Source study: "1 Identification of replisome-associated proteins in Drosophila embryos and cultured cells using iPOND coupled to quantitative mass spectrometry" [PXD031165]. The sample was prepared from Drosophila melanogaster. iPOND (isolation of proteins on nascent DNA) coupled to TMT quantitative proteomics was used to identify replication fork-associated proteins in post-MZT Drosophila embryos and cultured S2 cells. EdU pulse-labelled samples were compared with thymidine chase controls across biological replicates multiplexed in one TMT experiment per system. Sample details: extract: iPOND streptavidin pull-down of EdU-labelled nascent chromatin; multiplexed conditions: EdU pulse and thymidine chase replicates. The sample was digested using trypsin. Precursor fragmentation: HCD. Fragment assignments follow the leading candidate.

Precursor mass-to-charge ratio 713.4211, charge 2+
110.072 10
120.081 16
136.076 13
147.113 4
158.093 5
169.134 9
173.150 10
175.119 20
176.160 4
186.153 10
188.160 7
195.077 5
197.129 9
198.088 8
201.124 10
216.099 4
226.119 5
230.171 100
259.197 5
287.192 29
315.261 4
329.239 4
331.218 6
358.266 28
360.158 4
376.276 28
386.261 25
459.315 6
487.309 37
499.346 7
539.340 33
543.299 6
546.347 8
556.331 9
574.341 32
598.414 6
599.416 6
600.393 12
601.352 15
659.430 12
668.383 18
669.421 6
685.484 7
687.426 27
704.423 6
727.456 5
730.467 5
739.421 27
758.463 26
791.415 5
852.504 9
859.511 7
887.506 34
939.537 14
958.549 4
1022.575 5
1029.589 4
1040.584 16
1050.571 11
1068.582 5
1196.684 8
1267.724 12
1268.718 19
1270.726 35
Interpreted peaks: 376.276 is y1 +K[TMT6plex], 539.340 is y2 +Y, 668.383 is y3 +E, 739.421 is y4 +A, 852.504 is y5 +L, 939.537 is y6 +S, 1040.584 is y7 +T, 287.192 is b1 +[TMT6plex]-G, 386.261 is b2 +V, 487.309 is b3 +T, 574.341 is b4 +S, 687.426 is b5 +L, 758.463 is b6 +A, 887.506 is b7 +E, 1050.571 is b8 +Y, 1022.575 is y7-H2O, 556.331 is b4-H2O, 669.421 is b5-H2O, 259.197 is a1, 358.266 is a2, 459.315 is a3, 546.347 is a4, 659.430 is a5, 730.467 is a6, 859.511 is a7, 704.423 is precursor-H2O^2+, 201.124 is internal VT, 136.076 is immonium Y, 230.171 is intact tag
Hits:
1) [TMT6plex]-GVTSLAEYK[TMT6plex] | almost certain
Molecular formula: C59[13C]8H110N12[15N]2O19 | Theoretical neutral mass: 1424.8281 Da | Precursor error: -0.3 ppm | Share of listed intensity explained: 66% | Bonds covered: 8 of 8 | Precursor neutral mass: 1424.828 Da | Residues the ladder does not order: none